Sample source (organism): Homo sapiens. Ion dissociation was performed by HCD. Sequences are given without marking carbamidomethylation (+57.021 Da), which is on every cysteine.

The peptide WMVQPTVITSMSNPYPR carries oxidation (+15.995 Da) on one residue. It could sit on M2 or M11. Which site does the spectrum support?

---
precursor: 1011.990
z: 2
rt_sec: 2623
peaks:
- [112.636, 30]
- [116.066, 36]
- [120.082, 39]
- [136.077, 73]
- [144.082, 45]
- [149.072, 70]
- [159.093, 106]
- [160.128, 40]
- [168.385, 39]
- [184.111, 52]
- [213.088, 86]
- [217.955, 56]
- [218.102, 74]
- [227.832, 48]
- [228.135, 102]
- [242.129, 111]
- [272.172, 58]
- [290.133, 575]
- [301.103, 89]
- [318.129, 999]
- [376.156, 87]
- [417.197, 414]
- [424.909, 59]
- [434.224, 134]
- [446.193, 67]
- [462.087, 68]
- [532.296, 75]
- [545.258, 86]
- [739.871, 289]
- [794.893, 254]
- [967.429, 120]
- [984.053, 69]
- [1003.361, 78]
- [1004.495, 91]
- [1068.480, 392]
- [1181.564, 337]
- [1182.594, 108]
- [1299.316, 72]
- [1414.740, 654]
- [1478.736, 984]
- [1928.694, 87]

Answer: M11 (WMVQPTVITSM[Oxidation]SNPYPR). b2 at 318.129, b3 at 417.197 and y13 at 1478.736: consistent with M11, not with M2.

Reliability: 0.99
Peak labels: 272.172 y2 +PR, 967.429 y8, 1068.480 y9 +T, 1181.564 y10 +I, 1478.736 y13 +PTV, 739.871 y13^2, 318.129 b2 +WM, 417.197 b3 +V, 545.258 b4 +Q, 1414.740 y13-CH4SO, 794.893 y14-H2O^2, 290.133 a2, 228.135 int VQ, 136.077 imm Y, 159.093 imm W